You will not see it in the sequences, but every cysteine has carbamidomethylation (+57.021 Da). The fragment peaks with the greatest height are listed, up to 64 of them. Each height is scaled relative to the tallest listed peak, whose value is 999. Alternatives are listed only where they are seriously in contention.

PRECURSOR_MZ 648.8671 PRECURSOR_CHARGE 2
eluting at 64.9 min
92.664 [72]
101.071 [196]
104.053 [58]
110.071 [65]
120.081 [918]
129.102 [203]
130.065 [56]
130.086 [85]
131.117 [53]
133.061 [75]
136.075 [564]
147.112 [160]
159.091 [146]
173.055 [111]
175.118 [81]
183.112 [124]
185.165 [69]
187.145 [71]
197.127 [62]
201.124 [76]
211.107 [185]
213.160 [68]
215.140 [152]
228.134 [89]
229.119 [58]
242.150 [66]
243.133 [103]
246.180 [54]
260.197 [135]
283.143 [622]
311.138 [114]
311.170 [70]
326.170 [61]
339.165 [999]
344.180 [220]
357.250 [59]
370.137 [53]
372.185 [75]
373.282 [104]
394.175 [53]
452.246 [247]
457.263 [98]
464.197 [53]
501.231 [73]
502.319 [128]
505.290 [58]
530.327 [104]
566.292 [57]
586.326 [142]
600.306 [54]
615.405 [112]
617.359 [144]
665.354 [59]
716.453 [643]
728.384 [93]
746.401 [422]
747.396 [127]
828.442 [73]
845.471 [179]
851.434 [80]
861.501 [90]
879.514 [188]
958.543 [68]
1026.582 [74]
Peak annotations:
147.11: y1
260.20: y2
373.28: y3
502.32: y4
615.41: y5
716.45: y6
879.51: y7
1026.58: y8
129.10: y1-H2O
130.09: y1-NH3
861.50: y7-H2O
326.17: internal TIE-H2O
344.18: internal TIE
457.26: internal TIEI
120.08: imm(F)
136.08: imm(Y)
Call: NRFYTIEILK [confident, 99%]
Molecular formula: C61H97N15O16; Precursor error: -3.2 ppm; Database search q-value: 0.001; Protein: Prolactin-inducible protein (PIP, P12273); Specificity: one end was not made by the enzyme

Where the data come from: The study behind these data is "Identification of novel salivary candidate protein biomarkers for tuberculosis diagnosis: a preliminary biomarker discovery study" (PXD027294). Species of origin: Homo sapiens. Recorded for this sample: material: saliva. Peptides were produced with trypsin as the protease. Mass spectrometer Q Exactive, fragmentation HCD.